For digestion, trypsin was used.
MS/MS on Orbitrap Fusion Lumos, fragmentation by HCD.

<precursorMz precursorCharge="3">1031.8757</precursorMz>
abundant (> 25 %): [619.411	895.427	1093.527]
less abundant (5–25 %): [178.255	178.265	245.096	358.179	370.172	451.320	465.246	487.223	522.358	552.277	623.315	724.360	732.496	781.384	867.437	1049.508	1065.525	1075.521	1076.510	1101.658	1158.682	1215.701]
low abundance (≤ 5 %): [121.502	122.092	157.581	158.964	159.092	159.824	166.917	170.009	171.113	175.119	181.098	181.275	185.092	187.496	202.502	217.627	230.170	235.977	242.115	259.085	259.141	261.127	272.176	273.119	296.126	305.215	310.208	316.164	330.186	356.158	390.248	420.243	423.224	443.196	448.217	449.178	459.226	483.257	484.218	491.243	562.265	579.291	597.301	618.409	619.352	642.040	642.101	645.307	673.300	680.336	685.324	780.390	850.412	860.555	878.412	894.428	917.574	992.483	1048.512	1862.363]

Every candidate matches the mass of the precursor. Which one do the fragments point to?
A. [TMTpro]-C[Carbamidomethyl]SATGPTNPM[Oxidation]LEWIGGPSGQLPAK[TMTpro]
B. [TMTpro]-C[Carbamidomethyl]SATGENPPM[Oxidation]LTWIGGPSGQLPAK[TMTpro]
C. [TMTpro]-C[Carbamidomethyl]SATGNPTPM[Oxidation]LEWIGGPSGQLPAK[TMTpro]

Candidate C, [TMTpro]-C[Carbamidomethyl]SATGNPTPM[Oxidation]LEWIGGPSGQLPAK[TMTpro]. Number of matched b and y ions: 16 for A, 15 for B and 18 for C.

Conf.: 99%
Identified fragments: 159.09 imm W | 171.11 IG internal | 185.09 PS internal | 242.12 GPS internal | 245.10 PM[Oxidation] internal | 261.13 M[Oxidation]L internal | 273.12 TGN internal | 305.22 whole tag | 310.21 y3++ | 358.18 PM[Oxidation]L internal | 370.17 TGNP internal | 443.20 PTPM[Oxidation] internal | 451.32 y1 | 459.23 TPM[Oxidation]L internal | 465.25 b1 | 483.26 PSGQL internal | 487.22 PM[Oxidation]LE internal | 522.36 y2 | 552.28 b2 | 619.41 y3 | 623.32 b3 | 673.30 PM[Oxidation]LEW internal | 685.32 PTPM[Oxidation]LE internal | 724.36 b4 | 732.50 y4 | 781.38 b5 | 860.56 y5 | 867.44 a6 | 895.43 b6 | 917.57 y6 | 992.48 b7 | 1075.52 b8-H2O | 1076.51 b8-NH3 | 1093.53 b8 | 1101.66 y8 | 1158.68 y9 | 1215.70 y10